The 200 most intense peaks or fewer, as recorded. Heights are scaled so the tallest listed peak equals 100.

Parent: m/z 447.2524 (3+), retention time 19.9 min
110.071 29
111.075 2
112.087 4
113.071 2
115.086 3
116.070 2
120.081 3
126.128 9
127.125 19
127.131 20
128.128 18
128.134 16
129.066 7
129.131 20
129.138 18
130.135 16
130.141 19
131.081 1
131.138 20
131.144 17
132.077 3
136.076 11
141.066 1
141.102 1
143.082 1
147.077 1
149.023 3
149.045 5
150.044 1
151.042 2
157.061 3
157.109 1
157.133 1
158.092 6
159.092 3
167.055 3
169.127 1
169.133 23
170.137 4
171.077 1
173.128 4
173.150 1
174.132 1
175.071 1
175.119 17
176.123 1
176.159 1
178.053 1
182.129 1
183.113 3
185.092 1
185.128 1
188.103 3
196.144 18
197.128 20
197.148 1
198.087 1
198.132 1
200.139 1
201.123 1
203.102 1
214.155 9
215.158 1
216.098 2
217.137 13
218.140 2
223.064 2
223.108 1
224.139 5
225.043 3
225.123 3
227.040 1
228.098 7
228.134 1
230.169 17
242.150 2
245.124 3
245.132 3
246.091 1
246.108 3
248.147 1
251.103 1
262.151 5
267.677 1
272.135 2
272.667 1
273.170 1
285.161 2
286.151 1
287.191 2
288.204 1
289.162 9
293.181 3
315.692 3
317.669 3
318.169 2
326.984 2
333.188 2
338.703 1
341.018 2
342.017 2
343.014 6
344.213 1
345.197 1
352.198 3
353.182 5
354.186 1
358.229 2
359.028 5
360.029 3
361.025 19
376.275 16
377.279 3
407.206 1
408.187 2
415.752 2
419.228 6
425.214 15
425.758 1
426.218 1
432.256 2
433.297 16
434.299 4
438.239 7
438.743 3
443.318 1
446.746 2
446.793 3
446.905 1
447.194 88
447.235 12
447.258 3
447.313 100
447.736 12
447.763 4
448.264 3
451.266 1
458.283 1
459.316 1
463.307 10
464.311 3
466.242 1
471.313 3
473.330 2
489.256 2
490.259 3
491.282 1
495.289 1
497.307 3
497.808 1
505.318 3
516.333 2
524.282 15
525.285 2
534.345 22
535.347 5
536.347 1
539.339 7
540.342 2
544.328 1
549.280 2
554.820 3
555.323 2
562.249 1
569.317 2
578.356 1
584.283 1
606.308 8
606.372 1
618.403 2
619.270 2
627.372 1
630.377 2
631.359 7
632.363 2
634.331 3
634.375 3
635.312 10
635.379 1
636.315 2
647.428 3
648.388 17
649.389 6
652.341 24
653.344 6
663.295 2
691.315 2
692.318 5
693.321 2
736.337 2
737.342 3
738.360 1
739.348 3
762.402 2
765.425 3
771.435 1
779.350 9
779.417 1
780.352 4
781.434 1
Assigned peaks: y1 +R 175.119; y3 +TG 333.188; y4 +V 432.256; y5 +H 569.317; y5²⁺ 285.161; b1 +[TMT6plex]-Q 358.229; b2 +I 471.313; b3 +Y 634.375; b4 +H 771.435; y1-H2O 157.109; y1-NH3 158.092; a2 443.318; immonium H 110.071; immonium R-NH3 112.087; immonium Y 136.076; intact tag 230.169; tag reporter 126.128; tag reporter 127.125; tag reporter 127.131; tag reporter 128.128; tag reporter 128.134; tag reporter 129.131; tag reporter 129.138; tag reporter 130.135; tag reporter 130.141; tag reporter 131.138; tag reporter 131.144; immonium H M+1 111.075; y1 M+1 176.123; b3 M+1 635.379
Likeliest peptide: [TMT6plex]-QIYHHVTGR
Confidence: 0.90
Molecular formula: C57[13C]4H95N18[15N]O15
Share of listed intensity explained: 27%
Bond coverage: 7 of 8

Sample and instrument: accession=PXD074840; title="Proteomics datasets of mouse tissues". The biological source of the sample is Mus musculus. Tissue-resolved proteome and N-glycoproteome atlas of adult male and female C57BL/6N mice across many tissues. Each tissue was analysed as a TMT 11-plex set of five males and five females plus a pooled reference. Sample conditions: strain: C57BL/6N; sex: male and female mixed in TMT set. Proteolytic enzyme: trypsin. Mass spectrometer: Orbitrap Exploris 240. Fragmentation method: HCD.